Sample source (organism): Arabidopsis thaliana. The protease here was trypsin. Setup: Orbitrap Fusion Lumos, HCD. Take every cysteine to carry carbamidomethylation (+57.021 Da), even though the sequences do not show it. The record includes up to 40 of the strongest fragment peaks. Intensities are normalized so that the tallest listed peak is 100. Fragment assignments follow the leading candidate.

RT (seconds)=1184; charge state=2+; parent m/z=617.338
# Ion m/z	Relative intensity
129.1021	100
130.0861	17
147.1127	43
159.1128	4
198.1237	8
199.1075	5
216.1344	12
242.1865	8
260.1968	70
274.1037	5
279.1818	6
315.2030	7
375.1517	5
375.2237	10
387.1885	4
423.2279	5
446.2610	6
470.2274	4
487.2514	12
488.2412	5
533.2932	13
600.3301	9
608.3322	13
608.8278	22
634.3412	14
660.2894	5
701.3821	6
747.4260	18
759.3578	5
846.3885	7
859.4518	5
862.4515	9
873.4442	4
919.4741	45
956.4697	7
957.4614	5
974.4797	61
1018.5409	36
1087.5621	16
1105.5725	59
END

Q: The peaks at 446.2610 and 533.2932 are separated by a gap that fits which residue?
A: The residue mass of serine (S) is 87.0320, which matches the gap of 87.0322.

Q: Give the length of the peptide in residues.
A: Length: 12 residues.

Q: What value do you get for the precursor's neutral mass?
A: The neutral mass is 1232.661 Da, from (m/z − 1.00728) × 2.

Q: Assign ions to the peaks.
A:
147.1127: y1 +K
260.1968: y2 +L
375.2237: y3 +D
446.2610: y4 +A
533.2932: y5 +S
634.3412: y6 +T
747.4260: y7 +L
862.4515: y8 +D
919.4741: y9 +G
1018.5409: y10 +V
1105.5725: y11 +S
216.1344: b2 +KS
315.2030: b3 +V
487.2514: b5 +GD
600.3301: b6 +L
701.3821: b7 +T
859.4518: b9 +SA
974.4797: b10 +D
1087.5621: b11 +L
129.1021: y1-H2O
130.0861: y1-NH3
242.1865: y2-H2O
198.1237: b2-H2O
199.1075: b2-NH3
470.2274: b5-NH3
956.4697: b10-H2O
608.3322: parent-H2O²⁺
608.8278: parent-NH3²⁺
274.1037: int SAD
375.1517: int TSAD
387.1885: int GDLT

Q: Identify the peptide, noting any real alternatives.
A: KSVGDLTSADLK
Posterior probability: 99%

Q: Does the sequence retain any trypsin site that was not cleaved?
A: 1 in total, after K1.